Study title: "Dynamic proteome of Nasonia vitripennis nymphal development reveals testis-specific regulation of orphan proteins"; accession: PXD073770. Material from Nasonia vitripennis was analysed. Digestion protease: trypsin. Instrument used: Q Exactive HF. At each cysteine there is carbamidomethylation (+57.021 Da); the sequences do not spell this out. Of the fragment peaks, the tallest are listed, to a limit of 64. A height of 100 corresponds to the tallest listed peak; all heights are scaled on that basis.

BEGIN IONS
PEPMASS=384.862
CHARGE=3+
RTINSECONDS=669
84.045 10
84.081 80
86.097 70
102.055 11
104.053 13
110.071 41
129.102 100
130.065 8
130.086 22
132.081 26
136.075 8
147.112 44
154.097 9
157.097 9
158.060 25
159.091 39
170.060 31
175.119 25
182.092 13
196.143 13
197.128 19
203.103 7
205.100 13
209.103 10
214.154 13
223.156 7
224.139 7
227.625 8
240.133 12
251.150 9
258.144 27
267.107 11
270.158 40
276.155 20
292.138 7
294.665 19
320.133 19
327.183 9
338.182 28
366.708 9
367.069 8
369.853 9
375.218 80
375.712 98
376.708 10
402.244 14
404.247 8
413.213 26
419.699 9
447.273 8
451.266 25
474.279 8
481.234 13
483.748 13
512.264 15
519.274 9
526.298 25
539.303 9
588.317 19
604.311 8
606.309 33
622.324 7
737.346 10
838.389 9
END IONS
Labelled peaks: 147.112 [y1], 276.155 [y2], 404.247 [y3], 519.274 [y4], 606.309 [y5], 737.346 [y6], 838.389 [y7], 419.699 [y7²⁺], 483.748 [y8²⁺], 129.102 [y1-H2O], 130.086 [y1-NH3], 258.144 [y2-H2O], 84.045 [imm(E-H2O)], 84.081 [imm(K-NH3)], 102.055 [imm(E)], 104.053 [imm(M)], 159.091 [imm(W)]
Matches: {"WKTMSDKEK": 0.99}
Formula: C50H81N13O16S
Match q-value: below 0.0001
Precursor neutral mass: 1151.564 Da